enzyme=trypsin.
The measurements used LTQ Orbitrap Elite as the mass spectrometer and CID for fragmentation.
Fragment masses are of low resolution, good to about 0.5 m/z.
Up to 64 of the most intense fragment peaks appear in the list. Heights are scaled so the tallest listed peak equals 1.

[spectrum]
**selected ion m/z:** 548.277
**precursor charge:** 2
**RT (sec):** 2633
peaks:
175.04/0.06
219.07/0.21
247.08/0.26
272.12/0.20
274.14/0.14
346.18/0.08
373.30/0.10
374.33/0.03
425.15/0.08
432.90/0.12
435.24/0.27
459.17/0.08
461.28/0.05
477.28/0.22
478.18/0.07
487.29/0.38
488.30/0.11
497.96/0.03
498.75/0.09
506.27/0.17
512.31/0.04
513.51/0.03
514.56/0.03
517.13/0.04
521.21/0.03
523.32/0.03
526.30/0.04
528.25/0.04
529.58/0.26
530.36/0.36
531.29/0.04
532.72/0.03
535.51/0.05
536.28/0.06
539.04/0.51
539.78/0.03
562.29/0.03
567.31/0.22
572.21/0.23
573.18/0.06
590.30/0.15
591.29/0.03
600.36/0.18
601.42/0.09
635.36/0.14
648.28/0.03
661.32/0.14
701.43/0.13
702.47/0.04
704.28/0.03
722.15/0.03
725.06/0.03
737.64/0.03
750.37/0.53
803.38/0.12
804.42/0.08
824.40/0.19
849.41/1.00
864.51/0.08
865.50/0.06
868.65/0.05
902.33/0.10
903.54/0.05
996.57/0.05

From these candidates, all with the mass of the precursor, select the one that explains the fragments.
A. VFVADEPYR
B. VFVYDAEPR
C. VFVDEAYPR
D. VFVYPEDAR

The answer is C.

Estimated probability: 99%
Peak annotations:
m/z 175.04: y1
m/z 272.12: y2
m/z 435.24: y3
m/z 506.27: y4
m/z 635.36: y5
m/z 750.37: y6
m/z 849.41: y7
m/z 425.15: y7^2
m/z 996.57: y8
m/z 498.75: y8^2
m/z 247.08: b2
m/z 346.18: b3
m/z 461.28: b4
m/z 590.30: b5
m/z 661.32: b6
m/z 824.40: b7
m/z 572.21: b5-H2O
m/z 219.07: a2
m/z 562.29: a5
m/z 539.04: p-H2O^2
m/z 573.18: b5-H2O+i
m/z 591.29: b5+i